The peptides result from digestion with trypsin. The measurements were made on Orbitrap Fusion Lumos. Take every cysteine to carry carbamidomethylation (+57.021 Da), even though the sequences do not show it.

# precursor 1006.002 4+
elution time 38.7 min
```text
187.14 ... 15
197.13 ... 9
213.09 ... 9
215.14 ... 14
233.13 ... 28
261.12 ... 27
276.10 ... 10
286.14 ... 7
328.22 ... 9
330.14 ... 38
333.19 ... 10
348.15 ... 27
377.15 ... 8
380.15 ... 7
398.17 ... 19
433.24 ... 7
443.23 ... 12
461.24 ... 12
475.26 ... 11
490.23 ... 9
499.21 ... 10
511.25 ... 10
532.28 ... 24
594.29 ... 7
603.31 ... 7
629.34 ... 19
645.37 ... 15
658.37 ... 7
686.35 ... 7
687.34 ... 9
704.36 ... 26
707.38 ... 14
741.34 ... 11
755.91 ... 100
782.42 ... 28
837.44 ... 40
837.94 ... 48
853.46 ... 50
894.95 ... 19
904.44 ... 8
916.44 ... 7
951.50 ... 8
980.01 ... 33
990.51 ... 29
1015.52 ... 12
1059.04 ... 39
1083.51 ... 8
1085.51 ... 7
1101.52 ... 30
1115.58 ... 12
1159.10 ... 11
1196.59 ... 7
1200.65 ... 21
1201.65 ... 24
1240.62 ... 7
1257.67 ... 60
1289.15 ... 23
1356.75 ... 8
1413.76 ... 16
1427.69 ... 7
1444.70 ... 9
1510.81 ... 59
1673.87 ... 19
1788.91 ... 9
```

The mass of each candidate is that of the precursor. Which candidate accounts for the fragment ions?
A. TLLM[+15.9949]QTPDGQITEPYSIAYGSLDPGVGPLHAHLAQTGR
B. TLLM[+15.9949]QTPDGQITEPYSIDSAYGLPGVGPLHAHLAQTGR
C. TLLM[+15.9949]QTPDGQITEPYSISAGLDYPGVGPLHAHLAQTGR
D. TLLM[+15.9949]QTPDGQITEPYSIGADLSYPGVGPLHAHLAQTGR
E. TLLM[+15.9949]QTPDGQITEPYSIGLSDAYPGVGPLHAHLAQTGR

C - TLLM[+15.9949]QTPDGQITEPYSISAGLDYPGVGPLHAHLAQTGR. Number of matched b and y ions: 28 for A, 28 for B, 35 for C, 30 for D and 30 for E.

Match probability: 99%
Fragment annotation: 333.19 y3+ +TGR, 461.24 y4+ +Q, 532.28 y5+ +A, 645.37 y6+ +L, 782.42 y7+ +H, 853.46 y8+ +A, 990.51 y9+ +H, 1200.65 y11+ +PL, 1257.67 y12+ +G, 629.34 y12++, 1356.75 y13+ +V, 1413.76 y14+ +G, 707.38 y14++, 1510.81 y15+ +P, 755.91 y15++, 1673.87 y16+ +Y, 837.44 y16++, 1788.91 y17+ +D, 894.95 y17++, 951.50 y18++ +L, 980.01 y19++ +G, 1015.52 y20++ +A, 1059.04 y21++ +S, 1115.58 y22++ +I, 1159.10 y23++ +S, 1240.62 y24++ +Y, 1289.15 y25++ +P, 215.14 b2+ +TL, 328.22 b3+ +L, 475.26 b4+ +M[+15.9949], 603.31 b5+ +Q, 704.36 b6+ +T, 916.44 b8+ +PD, 1101.52 b10+ +GQ, 1444.70 b13+ +ITE, 197.13 b2-H2O+, 686.35 b6-H2O+, 1083.51 b10-H2O+, 1196.59 b11-H2O+, 187.14 a2+, 213.09 internal PD, 233.13 internal PY-CO, 261.12 internal PY, 276.10 internal M[+15.9949]Q, 286.14 internal GLD, 330.14 internal PYS-H2O, 348.15 internal PYS, 377.15 internal M[+15.9949]QT, 398.17 internal PDGQ, 490.23 internal LM[+15.9949]QT, 511.25 internal PDGQI, 837.94 y16++ isotope, 1201.65 y11+ isotope